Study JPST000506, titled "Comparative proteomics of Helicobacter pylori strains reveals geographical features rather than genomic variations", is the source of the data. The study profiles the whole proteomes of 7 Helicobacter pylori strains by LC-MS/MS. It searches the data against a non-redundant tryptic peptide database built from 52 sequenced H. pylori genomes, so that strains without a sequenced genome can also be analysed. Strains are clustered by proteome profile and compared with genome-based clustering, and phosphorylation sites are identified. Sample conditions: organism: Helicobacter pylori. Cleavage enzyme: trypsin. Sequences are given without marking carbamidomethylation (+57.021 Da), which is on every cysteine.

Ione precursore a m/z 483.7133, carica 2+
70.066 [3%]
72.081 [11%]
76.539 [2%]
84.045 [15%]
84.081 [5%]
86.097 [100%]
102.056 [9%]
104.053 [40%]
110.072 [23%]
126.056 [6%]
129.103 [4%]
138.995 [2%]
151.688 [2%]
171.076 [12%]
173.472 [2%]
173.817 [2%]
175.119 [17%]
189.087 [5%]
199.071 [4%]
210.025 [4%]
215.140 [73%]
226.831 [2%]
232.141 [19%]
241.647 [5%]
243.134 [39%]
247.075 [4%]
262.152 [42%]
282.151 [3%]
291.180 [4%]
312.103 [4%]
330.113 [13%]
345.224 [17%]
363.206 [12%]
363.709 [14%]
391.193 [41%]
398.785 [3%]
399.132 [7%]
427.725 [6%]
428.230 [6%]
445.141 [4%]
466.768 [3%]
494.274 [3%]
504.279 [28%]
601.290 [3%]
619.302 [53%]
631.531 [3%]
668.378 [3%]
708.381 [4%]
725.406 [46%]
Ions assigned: y(1) 175.119 | y(2) 262.152 | y(3) 391.193 | y(4) 504.279 | y(5) 619.302 | y(5)-H2O 601.290 | b(2)-H2O 199.071 | b(3)-H2O 330.113 | b(4)-H2O 445.141 | a(1) 102.056 | a(2) 189.087 | LE-CO internal 215.140 | LE internal 243.134 | MD internal 247.075 | imm(E-H2O) 84.045 | imm(L/I) 86.097 | imm(M) 104.053
Top hit: ESMDLESR
Posterior probability: 99%
Calculated mass: 965.4124 Da
Matched intensity: 67%
Bond coverage: 5 of 7
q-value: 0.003
Measured neutral mass: 965.412 Da
Order not shown by the fragments: E1-M3